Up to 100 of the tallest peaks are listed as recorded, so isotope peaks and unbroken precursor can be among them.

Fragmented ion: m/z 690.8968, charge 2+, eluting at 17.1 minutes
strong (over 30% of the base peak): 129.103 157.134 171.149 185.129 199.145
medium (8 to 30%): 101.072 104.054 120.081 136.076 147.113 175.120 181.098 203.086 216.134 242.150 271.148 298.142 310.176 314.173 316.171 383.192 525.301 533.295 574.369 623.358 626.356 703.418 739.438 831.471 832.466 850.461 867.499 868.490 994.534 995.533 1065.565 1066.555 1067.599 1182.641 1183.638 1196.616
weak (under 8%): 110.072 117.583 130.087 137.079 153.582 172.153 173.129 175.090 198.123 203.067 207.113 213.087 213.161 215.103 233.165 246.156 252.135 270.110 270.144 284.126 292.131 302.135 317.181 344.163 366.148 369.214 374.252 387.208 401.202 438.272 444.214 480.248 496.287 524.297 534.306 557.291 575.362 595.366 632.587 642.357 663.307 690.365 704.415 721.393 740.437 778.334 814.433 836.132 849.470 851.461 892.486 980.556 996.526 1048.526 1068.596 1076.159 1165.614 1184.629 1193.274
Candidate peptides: {"VVDSLQLTSKYK": "90%"}
Modifications: none
Monoisotopic mass: 1379.7660 Da
Precursor mass error: +9.4 ppm
Intensity explained: 45%
Cleavages seen: 10 of 11
Precursor neutral mass: 1379.779 Da
Residues the ladder does not order: none
Peak assignments: 101.072 = imm(Q) | 129.103 = y1-H2O | 130.087 = y1-NH3 | 136.076 = imm(Y) | 137.079 = imm(Y) isotope | 147.113 = y1 | 171.149 = a2 | 172.153 = a2 isotope | 199.145 = b2 | 284.126 = internal VDS-H2O | 302.135 = internal VDS | 310.176 = y2 | 314.173 = b3 | 317.181 = internal TSK | 383.192 = b4-H2O | 401.202 = b4 | 438.272 = y3 | 480.248 = internal TSKY | 496.287 = b5-H2O | 525.301 = y4 | 534.306 = y9^2+ | 626.356 = y5 | 642.357 = b6 | 739.438 = y6 | 740.437 = y6 isotope | 849.470 = y7-H2O | 850.461 = y7-NH3 | 851.461 = y7-NH3 isotope | 867.499 = y7 | 1067.599 = y9 | 1068.596 = y9 isotope | 1165.614 = y10-NH3 | 1182.641 = y10 | 1183.638 = y10 isotope
Probably mixed in: ALMAYQESLKAR (2+, m/z 690.87): 175.120 = y1 | 185.129 = b2 | 246.156 = y2 | 316.171 = b3 | 374.252 = y3 | 387.208 = b4 | 574.369 = y5 | 831.471 = y7 | 994.534 = y8 | 1065.565 = y9 | 1196.616 = y10

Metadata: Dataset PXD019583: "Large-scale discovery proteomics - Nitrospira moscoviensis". The biological source of the sample is Nitrospira moscoviensis. Sample details: strain: M-1; genome: NZ_CP011801.1; material: cells; medium: NOB mineral salts medium with nitrite; setting: membrane bioreactor, steady state; extract: membrane protein fraction (DDM solubilised). Protease used: trypsin. Analysis was carried out on Q Exactive.